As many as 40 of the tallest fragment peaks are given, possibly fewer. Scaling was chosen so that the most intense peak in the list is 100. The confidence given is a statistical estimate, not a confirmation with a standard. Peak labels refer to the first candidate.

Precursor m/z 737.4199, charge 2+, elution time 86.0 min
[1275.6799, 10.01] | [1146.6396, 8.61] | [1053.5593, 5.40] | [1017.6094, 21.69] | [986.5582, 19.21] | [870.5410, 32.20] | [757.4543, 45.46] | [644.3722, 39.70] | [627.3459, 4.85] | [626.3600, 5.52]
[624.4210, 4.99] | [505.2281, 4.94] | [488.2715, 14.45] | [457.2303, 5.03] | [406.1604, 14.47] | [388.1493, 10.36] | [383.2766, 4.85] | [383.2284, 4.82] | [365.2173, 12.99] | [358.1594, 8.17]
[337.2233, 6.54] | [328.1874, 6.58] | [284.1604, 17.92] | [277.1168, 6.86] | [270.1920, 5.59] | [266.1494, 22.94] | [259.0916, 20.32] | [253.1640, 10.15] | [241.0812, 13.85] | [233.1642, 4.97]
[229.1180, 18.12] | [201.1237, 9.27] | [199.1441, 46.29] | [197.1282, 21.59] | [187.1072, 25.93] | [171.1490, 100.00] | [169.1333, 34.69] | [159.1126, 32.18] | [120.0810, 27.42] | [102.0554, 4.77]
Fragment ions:
imm E	102.06
imm F	120.08
PV-28 internal	169.13
a2	171.15
y2-18	187.11
PV internal	197.13
b2	199.14
VE-28 internal	201.12
VE internal	229.12
EE-18 internal	241.08
EE internal	259.09
PVS-18 internal	266.15
LR internal	270.19
EF internal	277.12
PVS internal	284.16
b3	328.19
VEE internal	358.16
PVSV internal	383.23
ILR internal	383.28
EEF-18 internal	388.15
EEF internal	406.16
b4	457.23
y5	488.27
VEEF internal	505.23
y6-18	626.36
y6-17	627.35
y6	644.37
y7	757.45
y8	870.54
b8	986.56
y9	1017.61
y10	1146.64
y11	1275.68
Putative IDs:
  VVEEFILRPVSVS	near certain
Modified residues: none; Precursor mass error: +0.9 ppm; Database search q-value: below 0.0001; Neutral mass: 1472.825 Da; Residues the ladder does not order: P9-S13

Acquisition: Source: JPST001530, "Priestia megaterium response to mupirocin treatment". Species of origin: Priestia megaterium NBRC 15308 = ATCC 14581. The sample: strain: NBRC 15308 (ATCC 14581). Cleavage enzyme: trypsin. For these measurements the instrument was Q Exactive.